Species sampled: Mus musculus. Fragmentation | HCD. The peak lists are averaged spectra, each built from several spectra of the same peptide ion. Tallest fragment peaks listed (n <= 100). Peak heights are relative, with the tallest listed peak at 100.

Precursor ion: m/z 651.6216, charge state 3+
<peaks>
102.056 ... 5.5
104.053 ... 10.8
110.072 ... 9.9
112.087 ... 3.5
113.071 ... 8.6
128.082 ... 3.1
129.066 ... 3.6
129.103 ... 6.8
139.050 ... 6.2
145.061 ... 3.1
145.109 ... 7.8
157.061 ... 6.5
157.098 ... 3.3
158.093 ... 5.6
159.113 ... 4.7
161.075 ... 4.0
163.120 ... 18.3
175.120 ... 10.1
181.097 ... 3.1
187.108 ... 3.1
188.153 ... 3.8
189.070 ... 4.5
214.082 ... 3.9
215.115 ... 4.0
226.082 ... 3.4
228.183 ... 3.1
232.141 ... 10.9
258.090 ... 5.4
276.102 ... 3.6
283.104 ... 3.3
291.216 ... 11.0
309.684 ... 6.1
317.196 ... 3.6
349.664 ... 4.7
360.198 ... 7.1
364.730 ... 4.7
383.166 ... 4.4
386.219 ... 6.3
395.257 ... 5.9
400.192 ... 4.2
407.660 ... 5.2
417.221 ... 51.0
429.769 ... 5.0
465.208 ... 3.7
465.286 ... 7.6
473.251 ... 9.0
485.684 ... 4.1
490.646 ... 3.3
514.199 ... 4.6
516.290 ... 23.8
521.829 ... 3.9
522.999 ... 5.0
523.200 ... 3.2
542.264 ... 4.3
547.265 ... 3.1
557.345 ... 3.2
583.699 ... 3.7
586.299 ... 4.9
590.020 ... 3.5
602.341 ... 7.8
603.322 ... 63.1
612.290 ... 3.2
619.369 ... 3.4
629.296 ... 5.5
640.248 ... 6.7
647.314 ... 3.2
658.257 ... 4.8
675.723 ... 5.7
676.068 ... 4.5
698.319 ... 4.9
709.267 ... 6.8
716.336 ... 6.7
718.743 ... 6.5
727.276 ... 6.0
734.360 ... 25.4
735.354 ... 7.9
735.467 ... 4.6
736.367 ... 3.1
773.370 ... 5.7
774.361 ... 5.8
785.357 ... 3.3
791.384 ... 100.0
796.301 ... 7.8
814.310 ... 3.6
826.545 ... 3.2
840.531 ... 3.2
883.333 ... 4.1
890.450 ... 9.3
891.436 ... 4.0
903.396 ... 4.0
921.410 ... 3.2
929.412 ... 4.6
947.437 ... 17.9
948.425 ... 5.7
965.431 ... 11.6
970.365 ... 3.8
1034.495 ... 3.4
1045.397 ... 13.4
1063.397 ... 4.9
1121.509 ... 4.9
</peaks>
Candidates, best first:
1) (+144.10)-ATS(+79.97)SSSSSSGVGMSVGQGR - 0.70
2) (+144.10)-ATSS(+79.97)SSSSSGVGMSVGQGR - 0.15
3) (+144.10)-ATSSS(+79.97)SSSSGVGMSVGQGR - 0.05
Same sequence; the site is what is uncertain.
What each peak is, taking the likeliest candidate: 104.053 [immonium M], 112.087 [immonium R-NH3], 129.103 [internal-GV-CO], 145.061 [internal-SG], 145.109 [whole tag], 157.098 [internal-GV], 158.093 [y1-NH3], 159.113 [internal-SV-CO], 161.075 [internal-GM-CO], 175.120 [y1], 187.108 [internal-SV], 188.153 [a1], 189.070 [internal-GM], 215.115 [y2-NH3], 232.141 [y2], 258.090 [internal-GMS-H2O], 276.102 [internal-GMS], 317.196 [b2], 360.198 [y3], 386.219 [b3-H3PO4], 400.192 [y4-NH3], 417.221 [y4], 473.251 [b4-H3PO4], 516.290 [y5], 586.299 [y6-NH3], 603.322 [y6], 640.248 [b5-H2O], 647.314 [b6-H3PO4], 658.257 [b5], 727.276 [b6-H2O], 734.360 [y7], 735.354 [y7 13C], 736.367 [y7 13C2], 773.370 [y8-H2O], 774.361 [y8-NH3], 791.384 [y8], 814.310 [b7-H2O], 890.450 [y9], 965.431 [b10-H3PO4], 1034.495 [y11], 1045.397 [b10-H2O], 1063.397 [b10]